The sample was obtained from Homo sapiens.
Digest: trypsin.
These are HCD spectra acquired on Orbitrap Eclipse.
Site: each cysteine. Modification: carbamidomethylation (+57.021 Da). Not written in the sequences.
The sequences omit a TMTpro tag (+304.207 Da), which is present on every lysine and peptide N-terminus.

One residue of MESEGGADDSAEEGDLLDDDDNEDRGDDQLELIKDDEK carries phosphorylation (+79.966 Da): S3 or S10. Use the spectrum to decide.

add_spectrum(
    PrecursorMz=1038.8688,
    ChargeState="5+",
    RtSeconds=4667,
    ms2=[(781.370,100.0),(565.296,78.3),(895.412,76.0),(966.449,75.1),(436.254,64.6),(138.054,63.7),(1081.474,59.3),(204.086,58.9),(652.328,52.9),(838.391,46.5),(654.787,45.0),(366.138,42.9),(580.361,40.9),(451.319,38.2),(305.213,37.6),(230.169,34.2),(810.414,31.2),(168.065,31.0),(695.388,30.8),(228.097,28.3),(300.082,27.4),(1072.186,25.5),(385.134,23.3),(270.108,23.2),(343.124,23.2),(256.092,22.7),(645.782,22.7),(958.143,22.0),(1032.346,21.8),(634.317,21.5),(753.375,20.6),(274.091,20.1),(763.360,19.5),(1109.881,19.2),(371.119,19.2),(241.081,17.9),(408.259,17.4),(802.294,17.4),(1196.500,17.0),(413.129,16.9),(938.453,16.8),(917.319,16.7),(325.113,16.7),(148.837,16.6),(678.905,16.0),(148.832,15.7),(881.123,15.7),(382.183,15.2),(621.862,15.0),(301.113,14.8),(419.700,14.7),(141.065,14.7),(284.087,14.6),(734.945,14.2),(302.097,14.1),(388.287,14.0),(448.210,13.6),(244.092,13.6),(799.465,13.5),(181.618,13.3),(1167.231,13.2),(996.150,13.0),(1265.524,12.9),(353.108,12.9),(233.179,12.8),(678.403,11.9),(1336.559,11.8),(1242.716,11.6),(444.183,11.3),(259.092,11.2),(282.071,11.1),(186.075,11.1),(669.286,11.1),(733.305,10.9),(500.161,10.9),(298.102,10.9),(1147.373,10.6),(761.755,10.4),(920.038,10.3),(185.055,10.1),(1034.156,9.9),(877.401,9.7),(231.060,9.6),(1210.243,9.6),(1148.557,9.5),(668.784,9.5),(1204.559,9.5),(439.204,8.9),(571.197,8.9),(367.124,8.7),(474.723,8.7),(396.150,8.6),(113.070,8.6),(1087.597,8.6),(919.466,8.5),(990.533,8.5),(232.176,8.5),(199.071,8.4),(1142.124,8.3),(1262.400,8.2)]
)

The residue carrying it is S10: MESEGGADDS[Phospho]AEEGDLLDDDDNEDRGDDQLELIKDDEK. S10 fits b4 at 781.370, b6 at 895.412 and b7 at 966.449; the alternative, S3, fails to.

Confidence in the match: firm
Annotation: 781.37 = b4, 565.30 = b2, 895.41 = b6, 966.45 = b7, 436.25 = b1, 1081.47 = b8, 652.33 = b3, 838.39 = b5, 580.36 = y2, 451.32 = y1, 305.21 = tag ion, 810.41 = y4, 695.39 = y3, 634.32 = b3-H2O, 753.38 = a4, 763.36 = b4-H2O, 241.08 = internal EE-H2O, 408.26 = a1, 1196.50 = b9, 938.45 = a7, 678.91 = y6^2 13C, 621.86 = y5^2, 301.11 = internal GGAD, 734.95 = y7^2, 302.10 = internal ADD, 244.09 = internal NE, 799.47 = y8^2, 1265.52 = b10-H3PO4, 678.40 = y6^2, 1336.56 = b11-H3PO4, 1242.72 = y5, 444.18 = internal DRGD, 259.09 = internal EE, 920.04 = y10^2, 1034.16 = y21^3, 877.40 = b6-H2O, 231.06 = internal DD